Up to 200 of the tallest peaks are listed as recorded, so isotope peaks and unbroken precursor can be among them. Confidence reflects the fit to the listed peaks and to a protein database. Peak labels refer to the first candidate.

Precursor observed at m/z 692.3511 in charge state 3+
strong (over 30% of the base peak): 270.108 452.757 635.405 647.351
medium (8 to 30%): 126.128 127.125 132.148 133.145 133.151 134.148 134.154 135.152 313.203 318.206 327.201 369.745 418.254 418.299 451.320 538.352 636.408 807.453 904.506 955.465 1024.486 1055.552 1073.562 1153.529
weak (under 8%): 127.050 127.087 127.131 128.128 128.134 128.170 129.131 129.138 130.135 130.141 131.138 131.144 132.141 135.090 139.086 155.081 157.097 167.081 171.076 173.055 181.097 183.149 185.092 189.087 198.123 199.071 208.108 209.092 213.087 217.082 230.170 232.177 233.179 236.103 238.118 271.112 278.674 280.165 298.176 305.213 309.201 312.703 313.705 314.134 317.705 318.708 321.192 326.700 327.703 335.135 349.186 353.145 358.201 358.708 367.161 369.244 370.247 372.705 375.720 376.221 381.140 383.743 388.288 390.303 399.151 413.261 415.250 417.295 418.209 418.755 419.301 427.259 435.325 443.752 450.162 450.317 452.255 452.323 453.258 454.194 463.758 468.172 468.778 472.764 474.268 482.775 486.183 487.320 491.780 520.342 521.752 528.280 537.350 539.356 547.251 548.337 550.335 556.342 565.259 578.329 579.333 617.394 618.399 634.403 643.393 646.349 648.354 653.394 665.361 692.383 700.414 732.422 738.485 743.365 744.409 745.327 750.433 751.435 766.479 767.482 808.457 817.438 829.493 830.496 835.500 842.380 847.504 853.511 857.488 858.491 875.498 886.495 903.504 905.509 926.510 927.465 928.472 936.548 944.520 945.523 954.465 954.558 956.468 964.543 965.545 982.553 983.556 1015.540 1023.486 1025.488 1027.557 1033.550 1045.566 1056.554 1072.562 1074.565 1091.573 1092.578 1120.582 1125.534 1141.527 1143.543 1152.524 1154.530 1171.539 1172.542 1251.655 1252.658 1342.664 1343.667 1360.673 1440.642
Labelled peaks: y(1) +K(tmtpro) at 451.32; y(2) +S at 538.35; y(3) +P at 635.41; y(3)(2+) at 318.21; y(4) +D at 750.43; y(4)(2+) at 375.72; y(5) +G at 807.45; y(6) +P at 904.51; y(6)(2+) at 452.76; y(7) +E at 1033.55; y(8) +S at 1120.58; b(1) +(tmtpro)-L at 418.30; b(2) +C(cam) at 578.33; b(3) +S(ph) at 745.33; b(4) +P at 842.38; b(5) +L at 955.47; b(7) +SE at 1171.54; b(10) +PGD at 1440.64; y(2)-H2O at 520.34; y(3)-H2O at 617.39; y(3)-H2O(2+) at 309.20; y(4)-H2O at 732.42; y(6)-H2O at 886.50; y(6)-H2O(2+) at 443.75; y(7)-H2O at 1015.54; b(3)-H3PO4 at 647.35; b(4)-H3PO4 at 744.41; b(5)-H3PO4 at 857.49; b(6)-H3PO4 at 944.52; b(6)-H2O at 1024.49; b(7)-H3PO4 at 1073.56; b(7)-H2O at 1153.53; b(10)-H3PO4 at 1342.66; a(1) at 390.30; a(2) at 550.34; a(5) at 927.47; a(7) at 1143.54; internal-PG-CO at 127.09; internal-PG at 155.08; internal-PS-CO at 157.10; internal-PS-H2O at 167.08; internal-GD at 173.06; internal-PS at 185.09; internal-SE-CO at 189.09; internal-SE-H2O at 199.07; internal-DP at 213.09; internal-SE at 217.08; internal-PGD at 270.11; internal-PLS-H2O at 280.17; internal-PLS at 298.18; internal-SEP at 314.13; internal-PGDP at 367.16; internal-EPGD at 399.15; internal-PGDPS at 454.19; tag ion at 305.21; reporter ion at 126.13; reporter ion at 127.13; reporter ion at 127.13; reporter ion at 128.13; reporter ion at 128.13; reporter ion at 129.13; reporter ion at 129.14; reporter ion at 130.14; reporter ion at 130.14; reporter ion at 131.14; reporter ion at 131.14; reporter ion at 132.14; reporter ion at 132.15; reporter ion at 133.15; reporter ion at 133.15; reporter ion at 134.15; reporter ion at 134.15; reporter ion at 135.15; internal-PGD iso1 at 271.11; y(3)(2+) iso1 at 318.71; y(4)(2+) iso1 at 376.22; b(1) iso1 at 419.30; y(1) iso1 at 452.32; y(6)(2+) iso1 at 453.26; y(2) iso1 at 539.36; b(2) iso1 at 579.33; y(3)-H2O iso1 at 618.40; y(3) iso1 at 636.41; b(3)-H3PO4 iso1 at 648.35; y(4) iso1 at 751.44; y(5) iso1 at 808.46; b(5)-H3PO4 iso1 at 858.49; y(6) iso1 at 905.51; a(5) iso1 at 928.47; b(6)-H3PO4 iso1 at 945.52; b(5) iso1 at 956.47; b(6)-H2O iso1 at 1025.49; b(7)-H3PO4 iso1 at 1074.57; b(7)-H2O iso1 at 1154.53; b(7) iso1 at 1172.54; b(10)-H3PO4 iso1 at 1343.67
Rank 1: (tmtpro)-LC(cam)S(ph)PLSEPGDPSK(tmtpro)
Estimated confidence: 99%
Also possible: none close
PTMs: a TMTpro tag on the N-terminus, carbamidomethylation on C2, phosphorylation on S3 and a TMTpro tag on K13
Formula: C74[13C]14H146N17[15N]4O31PS
Monoisotopic mass: 2074.0303 Da
Explained intensity: 77%
Cleavages seen: 12 of 12
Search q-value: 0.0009
From protein: Zinc finger protein 318 (ZNF318, Q5VUA4)
Protein positions: 2187-2199
Protein's organism: Homo sapiens
Stretches of unproven order: none

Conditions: Taxonomy: Homo sapiens. Sample conditions: run type: fraction series; extract: Fe-NTA phosphopeptide enrichment; fraction: 8. Protein digestion was performed with trypsin. Acquisition: HCD on Orbitrap Ascend.